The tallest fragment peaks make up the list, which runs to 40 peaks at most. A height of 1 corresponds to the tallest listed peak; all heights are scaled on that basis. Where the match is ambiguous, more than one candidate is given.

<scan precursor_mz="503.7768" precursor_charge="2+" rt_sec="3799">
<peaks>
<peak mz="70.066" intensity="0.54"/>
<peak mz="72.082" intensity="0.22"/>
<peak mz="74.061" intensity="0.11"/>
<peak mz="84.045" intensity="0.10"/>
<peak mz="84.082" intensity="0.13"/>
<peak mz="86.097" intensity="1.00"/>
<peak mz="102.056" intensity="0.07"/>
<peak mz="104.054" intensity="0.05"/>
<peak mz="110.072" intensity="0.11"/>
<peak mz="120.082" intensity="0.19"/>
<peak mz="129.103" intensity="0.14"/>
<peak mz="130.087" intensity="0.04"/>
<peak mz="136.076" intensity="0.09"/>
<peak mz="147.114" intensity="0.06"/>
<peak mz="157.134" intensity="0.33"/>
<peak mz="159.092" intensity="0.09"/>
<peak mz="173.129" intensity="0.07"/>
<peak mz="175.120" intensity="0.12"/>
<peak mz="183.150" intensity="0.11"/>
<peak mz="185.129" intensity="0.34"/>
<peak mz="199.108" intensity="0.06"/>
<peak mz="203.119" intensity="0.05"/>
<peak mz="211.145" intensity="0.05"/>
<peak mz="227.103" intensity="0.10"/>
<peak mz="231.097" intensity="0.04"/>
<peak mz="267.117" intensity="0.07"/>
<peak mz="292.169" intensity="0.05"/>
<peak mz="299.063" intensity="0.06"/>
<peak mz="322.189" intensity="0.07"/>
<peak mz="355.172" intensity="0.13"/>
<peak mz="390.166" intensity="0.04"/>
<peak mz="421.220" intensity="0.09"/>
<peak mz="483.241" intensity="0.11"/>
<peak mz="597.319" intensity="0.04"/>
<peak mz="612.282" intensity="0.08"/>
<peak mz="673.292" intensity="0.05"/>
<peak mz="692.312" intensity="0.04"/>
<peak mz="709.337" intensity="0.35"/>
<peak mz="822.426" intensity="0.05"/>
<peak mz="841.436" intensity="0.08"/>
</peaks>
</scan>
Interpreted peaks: y1 +R (175.120); y4 +E[Methyl]YM (612.282); y5 +P (709.337); y5++ (355.172); y6 +L (822.426); b2 +AL (185.129); y5-NH3 (692.312); a2 (157.134); internal LP-CO (183.150); internal LP (211.145); P immonium (70.066); L/I immonium (86.097); M immonium (104.054); Y immonium (136.076)
Assignment: ALLPE[Methyl]YMR (weak, 55%); ALLPEYMR[Methyl] (very weak, 15%)
Same sequence; the site is what is uncertain.

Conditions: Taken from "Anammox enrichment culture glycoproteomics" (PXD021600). Species listed for the study: Candidatus Kuenenia stuttgartensis and Candidatus Brocadia sapporoensis. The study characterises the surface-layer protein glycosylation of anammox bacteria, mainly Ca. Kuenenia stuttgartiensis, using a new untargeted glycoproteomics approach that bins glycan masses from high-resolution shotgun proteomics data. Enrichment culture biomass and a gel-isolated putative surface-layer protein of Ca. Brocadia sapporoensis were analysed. Experimental condition: material: enrichment culture biomass. Enzyme used for proteolysis: trypsin. Mass spectrometer Q Exactive, fragmentation HCD.